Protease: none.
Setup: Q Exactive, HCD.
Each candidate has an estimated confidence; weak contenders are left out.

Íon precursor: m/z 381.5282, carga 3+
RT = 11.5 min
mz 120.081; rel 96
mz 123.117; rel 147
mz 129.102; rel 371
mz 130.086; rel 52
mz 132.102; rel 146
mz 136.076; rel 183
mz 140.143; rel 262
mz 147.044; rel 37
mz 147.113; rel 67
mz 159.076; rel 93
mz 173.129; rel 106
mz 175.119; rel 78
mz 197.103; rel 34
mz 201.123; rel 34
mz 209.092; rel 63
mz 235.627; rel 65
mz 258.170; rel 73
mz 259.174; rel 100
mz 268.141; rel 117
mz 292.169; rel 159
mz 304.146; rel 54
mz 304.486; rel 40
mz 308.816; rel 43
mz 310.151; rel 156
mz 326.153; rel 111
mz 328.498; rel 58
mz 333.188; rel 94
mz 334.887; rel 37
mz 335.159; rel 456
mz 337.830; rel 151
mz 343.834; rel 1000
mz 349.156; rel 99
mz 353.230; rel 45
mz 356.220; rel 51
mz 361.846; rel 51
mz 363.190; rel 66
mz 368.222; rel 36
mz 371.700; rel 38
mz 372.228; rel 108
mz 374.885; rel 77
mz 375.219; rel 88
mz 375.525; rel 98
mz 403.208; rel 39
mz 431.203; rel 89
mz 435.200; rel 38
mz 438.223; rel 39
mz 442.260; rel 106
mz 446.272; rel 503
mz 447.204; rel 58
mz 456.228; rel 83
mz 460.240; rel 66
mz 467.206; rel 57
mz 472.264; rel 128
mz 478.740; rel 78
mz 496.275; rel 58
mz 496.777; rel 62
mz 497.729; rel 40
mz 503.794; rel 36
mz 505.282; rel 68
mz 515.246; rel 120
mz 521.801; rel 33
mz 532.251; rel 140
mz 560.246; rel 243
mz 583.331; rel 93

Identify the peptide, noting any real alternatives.
(pyro)-QRYEHGRTL
ID confidence: secure
Runners-up: none

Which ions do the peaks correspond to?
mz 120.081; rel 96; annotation ?
mz 123.117; rel 147; annotation ?
mz 129.102; rel 371; annotation ?
mz 130.086; rel 52; annotation ?
mz 132.102; rel 146; annotation y1
mz 136.076; rel 183; annotation imm Y
mz 140.143; rel 262; annotation ?
mz 147.044; rel 37; annotation ?
mz 147.113; rel 67; annotation ?
mz 159.076; rel 93; annotation ?
mz 173.129; rel 106; annotation ?
mz 175.119; rel 78; annotation ?
mz 197.103; rel 34; annotation ?
mz 201.123; rel 34; annotation ?
mz 209.092; rel 63; annotation ?
mz 235.627; rel 65; annotation ?
mz 258.170; rel 73; annotation ?
mz 259.174; rel 100; annotation ?
mz 268.141; rel 117; annotation b2
mz 292.169; rel 159; annotation y5²⁺
mz 304.146; rel 54; annotation ?
mz 304.486; rel 40; annotation ?
mz 308.816; rel 43; annotation ?
mz 310.151; rel 156; annotation ?
mz 326.153; rel 111; annotation ?
mz 328.498; rel 58; annotation ?
mz 333.188; rel 94; annotation ?
mz 334.887; rel 37; annotation ?
mz 335.159; rel 456; annotation ?
mz 337.830; rel 151; annotation ?
mz 343.834; rel 1000; annotation ?
mz 349.156; rel 99; annotation b5²⁺
mz 353.230; rel 45; annotation ?
mz 356.220; rel 51; annotation ?
mz 361.846; rel 51; annotation ?
mz 363.190; rel 66; annotation ?
mz 368.222; rel 36; annotation ?
mz 371.700; rel 38; annotation ?
mz 372.228; rel 108; annotation y3-NH3
mz 374.885; rel 77; annotation ?
mz 375.219; rel 88; annotation ?
mz 375.525; rel 98; annotation precursor-H2O³⁺
mz 403.208; rel 39; annotation a3
mz 431.203; rel 89; annotation b3
mz 435.200; rel 38; annotation ?
mz 438.223; rel 39; annotation y7²⁺
mz 442.260; rel 106; annotation ?
mz 446.272; rel 503; annotation y4
mz 447.204; rel 58; annotation b7-NH3²⁺
mz 456.228; rel 83; annotation ?
mz 460.240; rel 66; annotation ?
mz 467.206; rel 57; annotation ?
mz 472.264; rel 128; annotation ?
mz 478.740; rel 78; annotation ?
mz 496.275; rel 58; annotation ?
mz 496.777; rel 62; annotation ?
mz 497.729; rel 40; annotation b8-NH3²⁺
mz 503.794; rel 36; annotation ?
mz 505.282; rel 68; annotation ?
mz 515.246; rel 120; annotation ?
mz 521.801; rel 33; annotation ?
mz 532.251; rel 140; annotation a4
mz 560.246; rel 243; annotation b4
mz 583.331; rel 93; annotation y5

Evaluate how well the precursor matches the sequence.
The computed m/z is 381.5282; the error is therefore -0.1 ppm.

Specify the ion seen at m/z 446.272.
Peak m/z 446.272 -> y4: the last 4 residues (GRTL), charge 1+.

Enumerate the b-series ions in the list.
b2, b3, b4 and b5.

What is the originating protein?
Zinc finger protein 649 (ZNF649, Q9BS31), residues 103 to 111.